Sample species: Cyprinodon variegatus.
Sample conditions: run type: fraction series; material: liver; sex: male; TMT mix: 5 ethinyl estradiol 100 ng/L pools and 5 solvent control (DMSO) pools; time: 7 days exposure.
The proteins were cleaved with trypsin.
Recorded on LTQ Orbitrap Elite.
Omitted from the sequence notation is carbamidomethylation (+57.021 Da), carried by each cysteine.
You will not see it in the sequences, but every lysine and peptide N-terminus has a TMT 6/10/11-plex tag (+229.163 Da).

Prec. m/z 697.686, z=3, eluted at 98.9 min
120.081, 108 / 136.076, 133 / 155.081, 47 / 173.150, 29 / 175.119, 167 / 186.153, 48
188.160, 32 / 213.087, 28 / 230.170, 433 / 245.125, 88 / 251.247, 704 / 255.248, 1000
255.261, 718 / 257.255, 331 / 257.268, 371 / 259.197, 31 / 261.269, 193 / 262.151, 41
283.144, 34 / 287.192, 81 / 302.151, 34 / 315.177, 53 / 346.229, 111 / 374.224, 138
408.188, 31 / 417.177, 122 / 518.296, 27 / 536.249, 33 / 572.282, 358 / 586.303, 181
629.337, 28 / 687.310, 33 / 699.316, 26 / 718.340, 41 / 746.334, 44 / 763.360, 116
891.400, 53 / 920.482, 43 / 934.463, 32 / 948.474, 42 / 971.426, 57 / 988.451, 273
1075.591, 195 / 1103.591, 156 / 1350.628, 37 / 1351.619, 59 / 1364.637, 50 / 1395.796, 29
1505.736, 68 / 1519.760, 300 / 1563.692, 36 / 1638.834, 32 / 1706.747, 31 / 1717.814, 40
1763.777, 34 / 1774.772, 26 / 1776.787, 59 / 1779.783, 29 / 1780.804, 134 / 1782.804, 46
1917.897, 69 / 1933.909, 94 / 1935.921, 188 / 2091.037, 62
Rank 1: GSPDCKPGFDFYSR
Probability correct: 99%
Calculated mass: 2090.0297 Da
Matched intensity: 41%
Backbone bonds with an ion: 11 of 13
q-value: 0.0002
Precursor neutral mass: 2090.036 Da
Residues the ladder does not order: P3-D4, F11-Y12
Peak assignments:
* 175.119 = y1
* 262.151 = y2
* 572.282 = y4
* 687.310 = y5
* 891.400 = y7
* 988.451 = y8
* 1505.736 = y10
* 1717.814 = y12
* 287.192 = b1
* 374.224 = b2
* 586.303 = b4
* 746.334 = b5
* 1103.591 = b6
* 629.337 = b8++
* 1519.760 = b10
* 245.125 = y2-NH3
* 408.188 = y3-NH3
* 971.426 = y8-NH3
* 259.197 = a1
* 346.229 = a2
* 718.340 = a5
* 1075.591 = a6
* 2091.037 = parent
* 302.151 = internal PGF
* 417.177 = internal PGFD
* 120.081 = immonium F
* 136.076 = immonium Y
* 230.170 = cleaved tag